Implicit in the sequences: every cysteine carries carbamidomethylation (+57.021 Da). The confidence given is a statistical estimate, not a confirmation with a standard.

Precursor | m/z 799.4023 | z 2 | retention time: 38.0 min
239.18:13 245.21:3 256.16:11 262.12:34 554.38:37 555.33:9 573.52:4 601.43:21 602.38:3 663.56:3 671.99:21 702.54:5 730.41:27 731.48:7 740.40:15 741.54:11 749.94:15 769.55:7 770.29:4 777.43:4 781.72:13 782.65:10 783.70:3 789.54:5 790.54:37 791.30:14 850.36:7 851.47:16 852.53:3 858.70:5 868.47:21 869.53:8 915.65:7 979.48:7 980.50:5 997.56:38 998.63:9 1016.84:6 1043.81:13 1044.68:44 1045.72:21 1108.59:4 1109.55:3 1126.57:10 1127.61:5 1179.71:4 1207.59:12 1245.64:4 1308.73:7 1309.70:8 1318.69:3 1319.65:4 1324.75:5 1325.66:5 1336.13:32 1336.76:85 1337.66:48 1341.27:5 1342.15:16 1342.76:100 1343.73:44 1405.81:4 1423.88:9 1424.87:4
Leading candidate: [+42.0106]-MASSVPGPIDLPESR
Certainty: 0.85
Lower-ranked matches: [+42.0106]-MASSVPGPIDPLESR [0.10]
These differ by one swap of neighbours.
Calculated monoisotopic mass: 1596.7818 Da; Precursor error: +5.2 ppm; Bonds covered: 5 of 14; Taxon: Saccharomyces cerevisiae; Neutral mass: 1596.790 Da; Order not fixed by the main ion series: M1-P8, I9-D10, L11-P12
Peak identities (top candidate):
ion	m/z
y2	262.12
y5	601.43
y5 isotope	602.38
b8	769.55
parent-H2O++	790.54
b10-H2O	979.48
b10-H2O isotope	980.50
b10	997.56
b10 isotope	998.63
b12	1207.59
a13	1308.73
b13-H2O	1318.69
b13	1336.76
b13 isotope	1337.66
b14-H2O	1405.81
b14	1423.88

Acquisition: The sample derives from Saccharomyces cerevisiae. Sample conditions: run type: fraction series; material: mother cells; time: one synchronized cell cycle from virgin G1 cells; fraction: 4. The protease used was trypsin. Data were collected on LTQ Orbitrap. Expect fragment mass errors of up to 0.5 m/z.